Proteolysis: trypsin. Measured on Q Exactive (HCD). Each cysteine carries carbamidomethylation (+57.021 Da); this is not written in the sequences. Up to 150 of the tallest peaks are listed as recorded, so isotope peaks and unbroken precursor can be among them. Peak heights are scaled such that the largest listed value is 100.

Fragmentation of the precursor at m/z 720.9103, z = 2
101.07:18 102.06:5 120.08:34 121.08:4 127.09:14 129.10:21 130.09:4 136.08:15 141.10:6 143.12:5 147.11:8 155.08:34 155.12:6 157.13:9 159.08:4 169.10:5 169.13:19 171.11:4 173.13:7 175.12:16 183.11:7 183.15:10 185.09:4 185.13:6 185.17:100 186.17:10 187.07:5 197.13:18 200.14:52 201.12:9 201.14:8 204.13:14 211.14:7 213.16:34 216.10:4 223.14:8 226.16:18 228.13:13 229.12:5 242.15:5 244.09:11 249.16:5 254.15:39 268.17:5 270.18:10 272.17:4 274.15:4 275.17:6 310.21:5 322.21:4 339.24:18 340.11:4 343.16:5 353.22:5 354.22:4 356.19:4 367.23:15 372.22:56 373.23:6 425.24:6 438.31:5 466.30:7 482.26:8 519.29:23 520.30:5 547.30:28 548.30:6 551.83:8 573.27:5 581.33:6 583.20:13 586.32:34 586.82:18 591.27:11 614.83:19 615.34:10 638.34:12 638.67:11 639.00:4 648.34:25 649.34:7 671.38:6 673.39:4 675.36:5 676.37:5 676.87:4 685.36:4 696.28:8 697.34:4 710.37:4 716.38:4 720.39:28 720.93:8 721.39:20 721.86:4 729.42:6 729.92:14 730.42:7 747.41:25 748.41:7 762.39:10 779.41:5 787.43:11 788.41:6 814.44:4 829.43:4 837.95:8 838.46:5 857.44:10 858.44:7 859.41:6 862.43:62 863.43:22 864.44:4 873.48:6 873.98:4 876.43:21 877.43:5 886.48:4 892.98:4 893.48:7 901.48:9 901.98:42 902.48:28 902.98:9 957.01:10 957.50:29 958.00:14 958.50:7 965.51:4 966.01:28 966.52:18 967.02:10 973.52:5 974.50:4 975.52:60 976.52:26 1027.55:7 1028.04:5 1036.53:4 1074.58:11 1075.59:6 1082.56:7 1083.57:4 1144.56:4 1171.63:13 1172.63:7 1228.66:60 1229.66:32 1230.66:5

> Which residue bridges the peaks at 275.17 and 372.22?
Taking the difference yields 97.05, in agreement with proline (P), residue mass 97.05.

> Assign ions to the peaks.
147.11 = y1 | 204.13 = y2 | 275.17 = y3 | 372.22 = y4 | 519.29 = y5 | 648.34 = y6 | 747.41 = y7 | 862.43 = y8 | 975.52 = y9 | 1074.58 = y10 | 1171.63 = y11 | 586.32 = y11²⁺ | 1228.66 = y12 | 614.83 = y12²⁺ | 671.38 = y13²⁺ | 213.16 = b2 | 270.18 = b3 | 367.23 = b4 | 466.30 = b5 | 129.10 = y1-H2O | 130.09 = y1-NH3 | 354.22 = y4-H2O | 957.50 = y9-H2O | 185.17 = a2 | 339.24 = a4 | 438.31 = a5 | 127.09 = int. GP-CO | 141.10 = int. PA-CO | 143.12 = int. IG-CO | 155.08 = int. GP | 169.10 = int. PA | 169.13 = int. PV-CO | 171.11 = int. IG | 197.13 = int. PV | 201.12 = int. LD-CO | 229.12 = int. LD | 254.15 = int. GPV | 268.17 = int. IGP | 310.21 = int. PVL | 425.24 = int. PVLD | 102.06 = imm(E) | 120.08 = imm(F) | 121.08 = imm(F) isotope | 186.17 = a2 isotope | 373.23 = y4 isotope | 520.30 = y5 isotope | 586.82 = y11²⁺ isotope | 615.34 = y12²⁺ isotope | 649.34 = y6 isotope | 748.41 = y7 isotope | 863.43 = y8 isotope | 864.44 = y8 2nd isotope | 958.50 = y9-H2O isotope | 976.52 = y9 isotope | 1075.59 = y10 isotope | 1172.63 = y11 isotope | 1229.66 = y12 isotope | 1230.66 = y12 2nd isotope

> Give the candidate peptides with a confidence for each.
* VIGPVLDVEFPAGK (99%)

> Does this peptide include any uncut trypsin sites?
The peptide contains none.